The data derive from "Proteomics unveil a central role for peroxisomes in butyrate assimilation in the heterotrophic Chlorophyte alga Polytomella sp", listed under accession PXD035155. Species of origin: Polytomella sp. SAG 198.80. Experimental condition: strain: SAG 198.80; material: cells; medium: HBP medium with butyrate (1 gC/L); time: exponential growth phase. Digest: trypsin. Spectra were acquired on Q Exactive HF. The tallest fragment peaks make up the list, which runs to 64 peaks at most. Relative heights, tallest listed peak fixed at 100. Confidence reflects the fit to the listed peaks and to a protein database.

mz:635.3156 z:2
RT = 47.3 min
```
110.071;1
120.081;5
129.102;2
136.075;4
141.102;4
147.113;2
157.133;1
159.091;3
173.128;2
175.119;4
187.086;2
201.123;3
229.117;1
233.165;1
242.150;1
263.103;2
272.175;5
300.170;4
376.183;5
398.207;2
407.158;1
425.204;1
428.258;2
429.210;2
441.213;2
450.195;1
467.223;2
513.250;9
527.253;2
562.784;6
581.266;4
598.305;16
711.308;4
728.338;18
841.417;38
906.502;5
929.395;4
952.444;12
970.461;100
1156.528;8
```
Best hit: LWELFNYER - confident
Modifications: none; Molecular formula: C61H84N14O16; Monoisotopic mass: 1268.6190 Da; Matched intensity: 73%; From protein: Sin3 C-terminal domain-containing protein (PPAR00522_LOCUS9675, A0A7S0V1N1); Position in protein: 160-168; Observed mass: 1268.617 Da; Order taken from the database: Y7-E8
Marked peaks:
  120.081 imm. F
  136.075 imm. Y
  159.091 imm. W
  175.119 y1
  272.175 a2
  300.170 b2
  429.210 b3
  450.195 y3-NH3
  467.223 y3
  581.266 y4
  711.308 y5-NH3
  728.338 y5
  841.417 y6
  952.444 y7-H2O
  970.461 y7
  1156.528 y8